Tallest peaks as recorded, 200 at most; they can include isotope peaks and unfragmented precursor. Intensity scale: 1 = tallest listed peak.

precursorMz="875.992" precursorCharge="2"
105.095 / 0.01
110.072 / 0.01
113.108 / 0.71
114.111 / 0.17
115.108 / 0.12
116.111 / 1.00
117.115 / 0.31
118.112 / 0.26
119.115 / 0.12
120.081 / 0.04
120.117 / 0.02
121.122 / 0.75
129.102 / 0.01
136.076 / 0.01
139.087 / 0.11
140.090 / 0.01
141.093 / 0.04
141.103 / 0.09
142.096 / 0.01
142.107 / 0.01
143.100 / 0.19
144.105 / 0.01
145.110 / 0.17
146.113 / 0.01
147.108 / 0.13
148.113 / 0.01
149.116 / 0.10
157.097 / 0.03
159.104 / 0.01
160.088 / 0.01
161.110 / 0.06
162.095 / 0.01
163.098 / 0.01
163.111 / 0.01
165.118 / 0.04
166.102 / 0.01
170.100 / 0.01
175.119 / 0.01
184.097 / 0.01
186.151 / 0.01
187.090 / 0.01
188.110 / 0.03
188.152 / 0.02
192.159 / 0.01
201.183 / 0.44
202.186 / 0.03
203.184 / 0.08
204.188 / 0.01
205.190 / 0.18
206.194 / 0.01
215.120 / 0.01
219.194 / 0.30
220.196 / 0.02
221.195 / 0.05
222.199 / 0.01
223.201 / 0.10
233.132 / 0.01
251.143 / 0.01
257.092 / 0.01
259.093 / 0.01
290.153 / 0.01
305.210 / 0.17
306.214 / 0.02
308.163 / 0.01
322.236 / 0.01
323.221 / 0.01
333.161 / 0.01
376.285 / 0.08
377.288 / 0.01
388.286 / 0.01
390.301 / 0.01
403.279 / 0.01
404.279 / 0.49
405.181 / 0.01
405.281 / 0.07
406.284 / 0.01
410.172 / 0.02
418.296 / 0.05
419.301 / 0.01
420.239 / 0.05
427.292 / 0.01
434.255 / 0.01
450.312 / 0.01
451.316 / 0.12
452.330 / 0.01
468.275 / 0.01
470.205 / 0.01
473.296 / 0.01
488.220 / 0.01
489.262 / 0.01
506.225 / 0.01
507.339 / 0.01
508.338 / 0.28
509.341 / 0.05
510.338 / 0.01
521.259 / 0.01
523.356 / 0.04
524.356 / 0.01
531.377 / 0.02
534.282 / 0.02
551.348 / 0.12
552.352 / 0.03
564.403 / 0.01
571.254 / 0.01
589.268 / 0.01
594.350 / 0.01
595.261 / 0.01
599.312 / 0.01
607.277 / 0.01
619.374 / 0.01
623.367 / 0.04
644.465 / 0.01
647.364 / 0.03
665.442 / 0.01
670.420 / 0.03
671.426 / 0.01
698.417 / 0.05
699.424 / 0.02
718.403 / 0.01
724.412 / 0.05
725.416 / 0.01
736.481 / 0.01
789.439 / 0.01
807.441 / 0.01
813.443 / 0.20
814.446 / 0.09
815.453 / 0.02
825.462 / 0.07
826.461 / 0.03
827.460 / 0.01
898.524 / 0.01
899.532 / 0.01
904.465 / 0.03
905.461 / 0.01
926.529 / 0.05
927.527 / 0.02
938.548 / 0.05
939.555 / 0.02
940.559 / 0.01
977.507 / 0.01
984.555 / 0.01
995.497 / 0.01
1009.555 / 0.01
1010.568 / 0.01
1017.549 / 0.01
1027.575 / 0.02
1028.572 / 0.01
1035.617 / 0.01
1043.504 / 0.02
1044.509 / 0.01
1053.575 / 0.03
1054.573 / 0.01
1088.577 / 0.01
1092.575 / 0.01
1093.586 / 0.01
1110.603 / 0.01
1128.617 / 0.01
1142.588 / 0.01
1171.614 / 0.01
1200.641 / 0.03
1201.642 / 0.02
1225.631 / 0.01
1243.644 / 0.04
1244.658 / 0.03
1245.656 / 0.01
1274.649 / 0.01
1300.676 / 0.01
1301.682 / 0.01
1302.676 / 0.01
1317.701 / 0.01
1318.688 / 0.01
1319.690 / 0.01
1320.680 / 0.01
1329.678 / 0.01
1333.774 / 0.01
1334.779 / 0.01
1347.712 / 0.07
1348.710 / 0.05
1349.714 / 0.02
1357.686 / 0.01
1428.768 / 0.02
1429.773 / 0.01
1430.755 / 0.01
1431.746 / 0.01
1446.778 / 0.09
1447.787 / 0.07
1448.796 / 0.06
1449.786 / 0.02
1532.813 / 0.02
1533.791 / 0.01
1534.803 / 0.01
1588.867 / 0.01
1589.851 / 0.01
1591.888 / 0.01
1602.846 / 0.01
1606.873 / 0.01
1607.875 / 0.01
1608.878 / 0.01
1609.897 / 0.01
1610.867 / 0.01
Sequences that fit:
1. [iTRAQ8plex]-VFFDITTDGK[iTRAQ8plex]	99%
Mods: an iTRAQ 8-plex tag on the N-terminus and an iTRAQ 8-plex tag on K10
Calculated monoisotopic mass: 1749.9763 Da
Source protein: Peptidyl-prolyl cis-trans isomerase (A0A3Q1FRH5)
Location: 6-15
Order not fixed by the main ion series: none
Explained peaks: y1 +K[iTRAQ8plex] (451.316), y2 +G (508.338), y3 +D (623.367), y4 +T (724.412), y5 +T (825.462), y6 +I (938.548), y7 +D (1053.575), y8 +F (1200.641), y9 +F (1347.712), b1 +[iTRAQ8plex]-V (404.279), b2 +F (551.348), b3 +F (698.417), b4 +D (813.443), b5 +I (926.529), b6 +T (1027.575), b7 +T (1128.617), b8 +D (1243.644), b9 +G (1300.676), y5-H2O (807.441), y9-H2O (1329.678), b6-H2O (1009.555), b7-H2O (1110.603), b8-H2O (1225.631), a1 (376.285), a2 (523.356), a3 (670.420), int FFD (410.172), tag ion (305.210), reporter ion (113.108), reporter ion (114.111), reporter ion (115.108), reporter ion (116.111), reporter ion (117.115), reporter ion (118.112), reporter ion (119.115), reporter ion (120.117), reporter ion (121.122), tag ion isotope (306.214), a1 isotope (377.288), b1 isotope (405.281), b1 2nd isotope (406.284), y2 isotope (509.341), a2 isotope (524.356), b2 isotope (552.352), a3 isotope (671.426), b3 isotope (699.424), y4 isotope (725.416), b4 isotope (814.446), b4 2nd isotope (815.453), y5 isotope (826.461), y5 2nd isotope (827.460), b5 isotope (927.527), y6 isotope (939.555), y6 2nd isotope (940.559), b6 isotope (1028.572), y7 isotope (1054.573), y8 isotope (1201.642), b8 isotope (1244.658), b8 2nd isotope (1245.656), b9 isotope (1301.682), y9 isotope (1348.710), y9 2nd isotope (1349.714)

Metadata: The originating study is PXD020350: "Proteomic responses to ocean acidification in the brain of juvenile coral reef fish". Sample origin: Acanthochromis polyacanthus. Protease for the digest: trypsin. Instrument: Q Exactive HF.